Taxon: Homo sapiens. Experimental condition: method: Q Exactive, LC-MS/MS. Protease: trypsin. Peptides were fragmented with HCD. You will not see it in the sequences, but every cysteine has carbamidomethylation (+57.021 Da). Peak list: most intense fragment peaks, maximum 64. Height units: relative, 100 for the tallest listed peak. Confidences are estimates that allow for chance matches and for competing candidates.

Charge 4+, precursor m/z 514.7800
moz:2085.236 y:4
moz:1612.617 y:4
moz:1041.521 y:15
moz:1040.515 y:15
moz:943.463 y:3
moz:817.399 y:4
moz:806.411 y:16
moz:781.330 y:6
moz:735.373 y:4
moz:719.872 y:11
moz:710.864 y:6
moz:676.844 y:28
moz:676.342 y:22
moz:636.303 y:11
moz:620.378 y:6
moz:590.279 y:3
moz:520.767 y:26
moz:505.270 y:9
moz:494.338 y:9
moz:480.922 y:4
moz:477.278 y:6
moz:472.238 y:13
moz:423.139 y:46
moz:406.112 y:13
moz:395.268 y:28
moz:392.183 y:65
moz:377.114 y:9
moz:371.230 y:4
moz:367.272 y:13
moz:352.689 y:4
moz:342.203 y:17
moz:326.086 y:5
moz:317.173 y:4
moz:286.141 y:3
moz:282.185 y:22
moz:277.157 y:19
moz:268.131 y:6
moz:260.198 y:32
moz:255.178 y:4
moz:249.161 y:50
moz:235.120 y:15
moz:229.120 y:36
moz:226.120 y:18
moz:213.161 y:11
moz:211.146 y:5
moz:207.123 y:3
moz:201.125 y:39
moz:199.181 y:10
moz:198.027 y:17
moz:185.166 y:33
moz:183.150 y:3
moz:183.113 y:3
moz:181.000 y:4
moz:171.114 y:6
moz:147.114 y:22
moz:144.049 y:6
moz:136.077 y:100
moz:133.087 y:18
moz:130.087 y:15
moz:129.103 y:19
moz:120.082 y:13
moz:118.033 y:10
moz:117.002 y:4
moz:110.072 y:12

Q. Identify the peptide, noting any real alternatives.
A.
* YIDLLPTSLPHAVTCDIK	0.99

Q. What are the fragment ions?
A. 110.072 imm. H, 129.103 y1-H2O, 130.087 y1-NH3, 136.077 imm. Y, 147.114 y1, 171.114 int. AV, 183.113 int. SL-H2O, 183.150 int. LP-CO, 201.125 int. SL, 207.123 int. PH-CO, 211.146 int. LP, 229.120 int. ID, 235.120 int. PH, 249.161 a2, 260.198 y2, 268.131 y4++, 277.157 b2, 286.141 int. PTS, 342.203 int. IDL, 377.114 int. TCD, 392.183 b3, 472.238 y8++, 505.270 b4, 520.767 y9++, 636.303 y5, 710.864 y13-H2O++, 719.872 y13++, 735.373 y6, 806.411 y7, 943.463 y8, 1040.515 y9, 1041.521 y9 M+1

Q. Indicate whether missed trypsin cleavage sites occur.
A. None were missed.

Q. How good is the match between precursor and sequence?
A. The mass error is +9.6 ppm, as the calculated m/z is 514.7750.